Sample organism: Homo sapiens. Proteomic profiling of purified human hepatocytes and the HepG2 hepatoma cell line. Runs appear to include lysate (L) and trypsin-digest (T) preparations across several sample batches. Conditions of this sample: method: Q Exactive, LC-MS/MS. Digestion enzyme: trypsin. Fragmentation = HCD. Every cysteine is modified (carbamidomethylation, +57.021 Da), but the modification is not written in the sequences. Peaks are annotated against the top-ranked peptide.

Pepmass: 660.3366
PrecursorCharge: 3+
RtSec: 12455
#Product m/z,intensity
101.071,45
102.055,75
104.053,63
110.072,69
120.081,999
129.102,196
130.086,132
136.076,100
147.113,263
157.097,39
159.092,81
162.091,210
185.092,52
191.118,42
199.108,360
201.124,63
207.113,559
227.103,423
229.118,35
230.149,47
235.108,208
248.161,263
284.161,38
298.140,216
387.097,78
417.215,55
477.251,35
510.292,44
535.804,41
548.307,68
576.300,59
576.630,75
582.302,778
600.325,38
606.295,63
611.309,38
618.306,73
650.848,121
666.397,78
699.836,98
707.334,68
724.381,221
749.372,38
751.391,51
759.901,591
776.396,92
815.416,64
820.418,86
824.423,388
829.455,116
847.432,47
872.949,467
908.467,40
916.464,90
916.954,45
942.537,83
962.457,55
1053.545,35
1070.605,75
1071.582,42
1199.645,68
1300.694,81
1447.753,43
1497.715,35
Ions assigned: y(1) (147.11), y(2) (248.16), y(4) (510.29), y(5) (666.40), y(6) (829.46), y(7) (942.54), y(8) (1070.61), y(8) 2+ (535.80), y(9) (1199.65), y(9) 2+ (600.33), y(10) (1300.69), y(10) 2+ (650.85), y(11) (1447.75), y(11) 2+ (724.38), y(12) 2+ (759.90), y(13) 2+ (824.42), y(14) 2+ (872.95), y(14) 3+ (582.30), y(15) 2+ (916.46), y(15) 3+ (611.31), b(2) (235.11), b(15) 2+ (916.95), y(1)-H2O (129.10), y(1)-NH3 (130.09), y(2)-H2O (230.15), y(12)-NH3 2+ (751.39), y(13)-H2O 2+ (815.42), a(2) (207.11), internal SP-CO (157.10), internal SP (185.09), internal PE-CO (199.11), internal VT (201.12), internal PE (227.10), internal PEA (298.14), imm(Q) (101.07), imm(E) (102.06), imm(F) (120.08), imm(Y) (136.08)
Best match: FSPEAFTEQLYRYVTK (prob. 0.99)
Precursor mass error: +2.2 ppm; Intensity explained: 82%; Protein: Alpha-1,3/1,6-mannosyltransferase ALG2 (ALG2, Q9H553); Position in protein: 398-413; Organism: Homo sapiens